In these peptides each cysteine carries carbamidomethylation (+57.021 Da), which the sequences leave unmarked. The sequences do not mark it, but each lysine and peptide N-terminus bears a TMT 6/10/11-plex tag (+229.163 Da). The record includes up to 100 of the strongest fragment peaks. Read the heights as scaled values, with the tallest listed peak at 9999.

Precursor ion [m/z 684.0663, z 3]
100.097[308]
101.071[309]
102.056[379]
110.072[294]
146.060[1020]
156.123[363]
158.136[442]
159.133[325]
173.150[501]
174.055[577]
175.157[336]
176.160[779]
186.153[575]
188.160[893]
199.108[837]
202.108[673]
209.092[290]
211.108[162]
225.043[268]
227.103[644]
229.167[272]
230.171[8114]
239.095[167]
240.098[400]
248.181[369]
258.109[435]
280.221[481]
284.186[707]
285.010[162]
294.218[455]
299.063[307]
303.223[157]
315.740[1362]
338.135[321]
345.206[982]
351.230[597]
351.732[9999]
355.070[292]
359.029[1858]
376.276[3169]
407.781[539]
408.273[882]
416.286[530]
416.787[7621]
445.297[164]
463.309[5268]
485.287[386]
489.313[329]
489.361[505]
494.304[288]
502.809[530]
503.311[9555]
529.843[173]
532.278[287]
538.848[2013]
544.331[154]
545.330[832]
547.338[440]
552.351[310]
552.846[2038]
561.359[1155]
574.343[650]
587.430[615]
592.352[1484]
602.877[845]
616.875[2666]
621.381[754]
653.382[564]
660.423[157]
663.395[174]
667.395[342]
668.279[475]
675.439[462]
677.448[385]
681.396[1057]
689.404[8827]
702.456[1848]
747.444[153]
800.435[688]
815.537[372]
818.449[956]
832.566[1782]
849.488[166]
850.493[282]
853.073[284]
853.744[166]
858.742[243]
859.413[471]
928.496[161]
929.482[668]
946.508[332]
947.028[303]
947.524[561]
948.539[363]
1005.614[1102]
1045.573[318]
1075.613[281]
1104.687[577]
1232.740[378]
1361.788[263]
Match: KDIW[Trp->Kynurenin]VQEPESK
Confidence: 0.90
Calculated monoisotopic mass: 2049.1715 Da; Precursor error: +2.7 ppm; Share of listed intensity explained: 63%; Bond coverage: 10 of 10; Protein's organism: Mus musculus; Neutral mass: 2049.177 Da; Stretches of unproven order: none
Annotated peaks:
  101.071 immonium Q
  102.056 immonium E
  199.108 int(EP-CO)
  209.092 int(EP-H2O)
  227.103 int(EP)
  230.171 intact tag
  240.098 int(QE-H2O)
  258.109 int(QE)
  294.218 b1++
  345.206 y4++
  351.732 b2++
  376.276 y1
  408.273 b3++
  445.297 y2-H2O
  463.309 y2
  494.304 b4-H2O++
  503.311 b4++
  544.331 b5-NH3++
  552.846 b5++
  574.343 y3-H2O
  587.430 b1
  592.352 y3
  616.875 b6++
  681.396 b7++
  689.404 y4
  702.456 b2
  800.435 y5-H2O
  815.537 b3
  818.449 y5
  928.496 y6-H2O
  929.482 y6-NH3
  946.508 y6
  1005.614 b4
  1045.573 y7
  1104.687 b5
  1232.740 b6
  1361.788 b7

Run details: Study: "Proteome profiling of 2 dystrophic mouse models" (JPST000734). The biological material was derived from Mus musculus. Sample conditions: strain: C57BL/6 background; material: tibialis anterior muscle; health: mixed: healthy and Duchenne muscular dystrophy models; time: 80 weeks of age; multiplexed genotypes: wild type, mdx, mdx52 (3 mice each); fraction: IEF fraction 66. Digestion was done with trypsin. MS2 spectra: HCD, acquired on Q Exactive.